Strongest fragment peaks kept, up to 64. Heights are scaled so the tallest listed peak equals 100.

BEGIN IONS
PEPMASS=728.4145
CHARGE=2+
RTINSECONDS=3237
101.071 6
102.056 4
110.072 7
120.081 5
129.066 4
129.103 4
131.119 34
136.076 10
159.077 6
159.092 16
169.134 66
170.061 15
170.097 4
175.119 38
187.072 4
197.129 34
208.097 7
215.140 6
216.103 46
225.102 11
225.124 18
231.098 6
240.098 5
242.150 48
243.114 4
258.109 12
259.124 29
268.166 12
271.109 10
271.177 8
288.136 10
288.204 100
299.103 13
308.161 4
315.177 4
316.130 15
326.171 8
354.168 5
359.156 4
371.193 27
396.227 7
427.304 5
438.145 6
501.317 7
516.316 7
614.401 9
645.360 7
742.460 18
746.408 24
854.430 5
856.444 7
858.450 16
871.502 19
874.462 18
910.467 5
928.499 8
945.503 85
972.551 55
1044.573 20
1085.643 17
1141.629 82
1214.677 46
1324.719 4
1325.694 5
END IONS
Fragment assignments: 175.12 is y1 +R | 288.20 is y2 +L | 501.32 is y4 +NV | 614.40 is y5 +L | 742.46 is y6 +Q | 871.50 is y7 +E | 972.55 is y8 +T | 1085.64 is y9 +I | 1214.68 is y10 +E | 242.15 is b2 +LQ | 371.19 is b3 +E | 271.18 is y2-NH3 | 1324.72 is y11-H2O | 225.12 is b2-NH3 | 354.17 is b3-NH3 | 359.16 is internal-TEQ | 101.07 is imm(Q) | 102.06 is imm(E)
Peptide: LQEITEQLNVLR (secure)
Mods: none
Theoretical neutral mass: 1454.8093 Da
Precursor mass error: +3.5 ppm
Intensity explained: 38%
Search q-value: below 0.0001
Source protein: Uncharacterized protein (HMPREF9195_00429, A0AA87NTM1)
Protein positions: 439-450
Measured neutral mass: 1454.814 Da
Order not shown by the fragments: L1-Q2, N9-V10
Further peaks fit a co-eluting peptide: WEPVAQTELDLR, charge 2, m/z 728.88; its peaks: 316.13 is b2 | 516.32 is y4 | 645.36 is y5 | 746.41 is y6 | 874.46 is y7 | 945.50 is y8 | 1044.57 is y9 | 1141.63 is y10

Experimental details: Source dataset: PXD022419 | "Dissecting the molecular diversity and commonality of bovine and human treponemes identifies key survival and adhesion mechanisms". Comparative genomics of bovine digital dermatitis treponemes, human treponemes and a bovine gastrointestinal treponeme, supported by shotgun proteomics of the sequenced strains grown in routine culture. Proteomes were used to confirm expression of genes unique to bovine strains, such as the phosphate utilisation cluster and the mannuronic acid sugar pathway. The sample: material: cell pellet. Digestion protease: trypsin. Note that the instrument was Q Exactive.